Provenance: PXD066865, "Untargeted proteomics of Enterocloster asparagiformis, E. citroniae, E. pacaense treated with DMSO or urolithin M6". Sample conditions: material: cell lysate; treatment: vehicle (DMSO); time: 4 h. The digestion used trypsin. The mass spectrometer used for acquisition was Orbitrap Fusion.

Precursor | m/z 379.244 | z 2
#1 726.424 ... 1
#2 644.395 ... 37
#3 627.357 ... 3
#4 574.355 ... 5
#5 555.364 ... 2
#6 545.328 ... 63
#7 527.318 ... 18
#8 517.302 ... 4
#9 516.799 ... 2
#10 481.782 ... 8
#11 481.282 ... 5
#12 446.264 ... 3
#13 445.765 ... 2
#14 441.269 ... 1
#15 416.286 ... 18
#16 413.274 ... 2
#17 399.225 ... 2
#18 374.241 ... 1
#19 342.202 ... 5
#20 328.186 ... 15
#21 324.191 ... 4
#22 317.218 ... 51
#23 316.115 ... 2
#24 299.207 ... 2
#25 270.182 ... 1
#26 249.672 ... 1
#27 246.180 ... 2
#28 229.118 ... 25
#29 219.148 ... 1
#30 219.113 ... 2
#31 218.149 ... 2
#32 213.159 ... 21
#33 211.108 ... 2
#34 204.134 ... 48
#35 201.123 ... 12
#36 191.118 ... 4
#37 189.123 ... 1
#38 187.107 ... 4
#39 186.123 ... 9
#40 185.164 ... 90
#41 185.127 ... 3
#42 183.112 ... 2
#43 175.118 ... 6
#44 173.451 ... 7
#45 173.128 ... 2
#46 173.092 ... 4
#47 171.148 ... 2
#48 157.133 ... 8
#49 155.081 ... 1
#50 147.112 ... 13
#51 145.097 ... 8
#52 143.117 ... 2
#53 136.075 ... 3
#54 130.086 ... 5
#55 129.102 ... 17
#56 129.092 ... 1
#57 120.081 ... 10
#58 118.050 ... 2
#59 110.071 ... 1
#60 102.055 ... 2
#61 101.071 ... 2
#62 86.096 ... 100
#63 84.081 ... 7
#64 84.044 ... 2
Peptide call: IVEVLGK
Match probability: 99%
Modifications: none
Matched intensity: 83%
Cleavages seen: 6 of 6
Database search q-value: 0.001
Protein: Putative fructose-6-phosphate aldolase (CLOSTASPAR_02467, C0CZP0)
Protein's organism: [Clostridium] asparagiforme
Precursor neutral mass: 756.473 Da
Residues the ladder does not order: none
Explained peaks: 147.112 is y1, 204.134 is y2, 317.218 is y3, 416.286 is y4, 545.328 is y5, 644.395 is y6, 213.159 is b2, 342.202 is b3, 441.269 is b4, 129.102 is y1-H2O, 130.086 is y1-NH3, 186.123 is y2-H2O, 187.107 is y2-NH3, 299.207 is y3-H2O, 527.318 is y5-H2O, 324.191 is b3-H2O, 185.164 is a2, 413.274 is a4, 201.123 is int. VE-CO, 211.108 is int. VE-H2O, 229.118 is int. VE, 270.182 is int. VLG, 328.186 is int. VEV, 399.225 is int. EVLG, 84.044 is imm E-H2O, 84.081 is imm K-NH3, 86.096 is imm L/I, 102.055 is imm E